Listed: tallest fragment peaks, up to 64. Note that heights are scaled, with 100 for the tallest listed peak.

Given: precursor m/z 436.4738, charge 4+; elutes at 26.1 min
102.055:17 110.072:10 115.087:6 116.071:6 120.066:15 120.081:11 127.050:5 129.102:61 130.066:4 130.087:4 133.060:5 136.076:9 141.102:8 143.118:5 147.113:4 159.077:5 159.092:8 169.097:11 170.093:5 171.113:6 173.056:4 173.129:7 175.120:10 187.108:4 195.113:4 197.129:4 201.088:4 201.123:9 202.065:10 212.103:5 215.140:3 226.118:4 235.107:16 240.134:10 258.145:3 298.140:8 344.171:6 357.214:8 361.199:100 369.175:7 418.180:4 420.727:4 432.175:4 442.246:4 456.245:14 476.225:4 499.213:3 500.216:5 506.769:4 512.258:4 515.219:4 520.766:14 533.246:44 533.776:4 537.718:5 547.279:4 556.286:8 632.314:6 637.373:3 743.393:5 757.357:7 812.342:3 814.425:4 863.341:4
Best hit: KEVKEEPAEAVGDWR, 99%
Modifications: none; Molecular formula: C76H119N21O26; Monoisotopic mass: 1741.8635 Da; Precursor error: +1.5 ppm; Matched intensity: 54%; Source protein: Troponin I (B9VJM2); Residues: 141-155
Identified fragments: immonium E at 102.055, int. PA-CO at 141.102, int. AV-CO at 143.118, immonium W at 159.092, int. PA at 169.097, int. AV at 171.113, int. GD at 173.056, y1 at 175.120, int. AE at 201.088, b2-H2O at 240.134, b2 at 258.145, int. EPA at 298.140, y2-NH3 at 344.171, b3 at 357.214, y2 at 361.199, int. PAEA at 369.175, b7^2+ at 420.727, b8^2+ at 456.245, y3 at 476.225, b9-NH3^2+ at 512.258, b9^2+ at 520.766, y4 at 533.246, b10-H2O^2+ at 547.279, b10^2+ at 556.286, y5 at 632.314, b6 at 743.393

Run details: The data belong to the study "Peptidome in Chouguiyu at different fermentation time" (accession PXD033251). Organism(s): Siniperca chuatsi. Conditions of this sample: material: fermented fish (Chouguiyu); treatment: spontaneous fermentation; time: 8 days fermentation; extract: peptide extract (0.01 M HCl, ethanol deproteinised). Enzyme field: none; sample not digested. Precursors were fragmented using HCD; instrument: Q Exactive HF.